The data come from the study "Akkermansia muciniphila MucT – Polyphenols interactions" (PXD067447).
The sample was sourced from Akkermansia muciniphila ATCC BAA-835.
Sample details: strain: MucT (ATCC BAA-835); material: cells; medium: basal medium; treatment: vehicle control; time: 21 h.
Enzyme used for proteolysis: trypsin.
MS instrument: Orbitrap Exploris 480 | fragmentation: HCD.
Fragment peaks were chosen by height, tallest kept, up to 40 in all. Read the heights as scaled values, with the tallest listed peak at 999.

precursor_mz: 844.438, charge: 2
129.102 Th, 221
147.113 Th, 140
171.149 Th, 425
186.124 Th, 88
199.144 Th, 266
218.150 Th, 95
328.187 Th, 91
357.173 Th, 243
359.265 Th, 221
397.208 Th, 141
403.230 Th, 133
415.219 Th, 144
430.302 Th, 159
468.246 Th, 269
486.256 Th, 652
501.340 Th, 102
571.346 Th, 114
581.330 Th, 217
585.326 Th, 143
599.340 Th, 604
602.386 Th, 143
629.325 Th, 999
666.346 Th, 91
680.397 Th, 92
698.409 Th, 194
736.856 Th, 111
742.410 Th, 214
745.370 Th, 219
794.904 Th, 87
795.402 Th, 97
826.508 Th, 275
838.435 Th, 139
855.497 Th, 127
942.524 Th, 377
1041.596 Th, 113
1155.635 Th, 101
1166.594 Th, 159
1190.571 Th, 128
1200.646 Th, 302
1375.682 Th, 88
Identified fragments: [(147.113, "y1 +K"), (218.150, "y2 +A"), (1200.646, "y11"), (666.346, "y12++ +M"), (357.173, "b3 +LQD"), (129.102, "y1-H2O"), (415.219, "y8-NH3++")]
Peptide: LQDMPEKTVAEVEAK
Posterior probability: 90%
Elemental formula: C72H122N18O26S; Monoisotopic mass: 1686.8498 Da; Intensity explained: 14%; Bond coverage: 4 of 14; Organism: Akkermansia muciniphila; Precursor neutral mass: 1686.861 Da; Residues whose order the peaks leave open: L1-D3, P5-E13
Probably co-isolated: VVESPYRTEEGKNVSLIPEGAQK [z=3] - b2 199.144, b3 328.187, y4 403.230, y6 629.325, y7 742.410, y8 855.497, y9 942.524, y10 1041.596, y11 1155.635, b10 1190.571, b12 1375.682